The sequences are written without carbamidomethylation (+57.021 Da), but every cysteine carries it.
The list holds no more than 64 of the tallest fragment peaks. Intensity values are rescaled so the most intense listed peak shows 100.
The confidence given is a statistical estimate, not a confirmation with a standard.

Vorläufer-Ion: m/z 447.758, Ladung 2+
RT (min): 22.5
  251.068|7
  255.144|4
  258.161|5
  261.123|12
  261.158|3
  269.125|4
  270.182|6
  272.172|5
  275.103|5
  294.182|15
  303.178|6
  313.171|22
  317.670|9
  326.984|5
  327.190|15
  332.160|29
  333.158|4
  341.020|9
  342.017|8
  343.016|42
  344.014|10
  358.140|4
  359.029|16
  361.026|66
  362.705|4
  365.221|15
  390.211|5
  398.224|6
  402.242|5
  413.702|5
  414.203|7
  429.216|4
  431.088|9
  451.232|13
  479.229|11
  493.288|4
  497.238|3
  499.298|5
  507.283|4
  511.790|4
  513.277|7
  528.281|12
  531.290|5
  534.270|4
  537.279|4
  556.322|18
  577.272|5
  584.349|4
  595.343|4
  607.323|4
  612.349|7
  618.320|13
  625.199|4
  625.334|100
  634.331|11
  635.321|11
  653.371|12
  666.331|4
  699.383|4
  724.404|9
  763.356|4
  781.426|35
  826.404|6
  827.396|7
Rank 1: LGVPYAFK
Match probability: 99%
Modifications: none
Chemical formula: C45H67N9O10
Share of listed intensity explained: 36%
Backbone bonds with an ion: 6 of 7
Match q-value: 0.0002
Measured neutral mass: 893.501 Da
Residues whose order the peaks leave open: F7-K8
Assignments:
  251.068|7 "unassigned"
  255.144|4 "unassigned"
  258.161|5 "unassigned"
  261.123|12 "unassigned"
  261.158|3 "unassigned"
  269.125|4 "unassigned"
  270.182|6 "b3"
  272.172|5 "unassigned"
  275.103|5 "unassigned"
  294.182|15 "y2"
  303.178|6 "unassigned"
  313.171|22 "y5²⁺"
  317.670|9 "unassigned"
  326.984|5 "unassigned"
  327.190|15 "unassigned"
  332.160|29 "int. PYA"
  333.158|4 "unassigned"
  341.020|9 "unassigned"
  342.017|8 "unassigned"
  343.016|42 "unassigned"
  344.014|10 "unassigned"
  358.140|4 "unassigned"
  359.029|16 "unassigned"
  361.026|66 "unassigned"
  362.705|4 "y6²⁺"
  365.221|15 "y3"
  390.211|5 "unassigned"
  398.224|6 "unassigned"
  402.242|5 "unassigned"
  413.702|5 "unassigned"
  414.203|7 "unassigned"
  429.216|4 "unassigned"
  431.088|9 "unassigned"
  451.232|13 "unassigned"
  479.229|11 "int. PYAF"
  493.288|4 "unassigned"
  497.238|3 "unassigned"
  499.298|5 "unassigned"
  507.283|4 "unassigned"
  511.790|4 "unassigned"
  513.277|7 "unassigned"
  528.281|12 "y4"
  531.290|5 "unassigned"
  534.270|4 "unassigned"
  537.279|4 "unassigned"
  556.322|18 "unassigned"
  577.272|5 "unassigned"
  584.349|4 "unassigned"
  595.343|4 "unassigned"
  607.323|4 "unassigned"
  612.349|7 "unassigned"
  618.320|13 "unassigned"
  625.199|4 "unassigned"
  625.334|100 "y5"
  634.331|11 "unassigned"
  635.321|11 "unassigned"
  653.371|12 "unassigned"
  666.331|4 "unassigned"
  699.383|4 "unassigned"
  724.404|9 "y6"
  763.356|4 "unassigned"
  781.426|35 "y7"
  826.404|6 "unassigned"
  827.396|7 "unassigned"

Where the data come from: This one is from Myxococcus xanthus. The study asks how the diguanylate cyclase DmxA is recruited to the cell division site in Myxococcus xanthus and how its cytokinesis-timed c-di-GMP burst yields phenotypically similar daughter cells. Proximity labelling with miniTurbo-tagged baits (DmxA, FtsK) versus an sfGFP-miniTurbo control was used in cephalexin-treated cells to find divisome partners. Sample conditions: material: cells; treatment: biotin 100 µM and cephalexin 35 µg/ml; time: 4 h; medium: 1% CTT liquid medium; extract: streptavidin enrichment of biotinylated proteins, on-bead tryptic digest. The digest was prepared with trypsin. Note that the data were acquired on Orbitrap Exploris 480 with HCD fragmentation.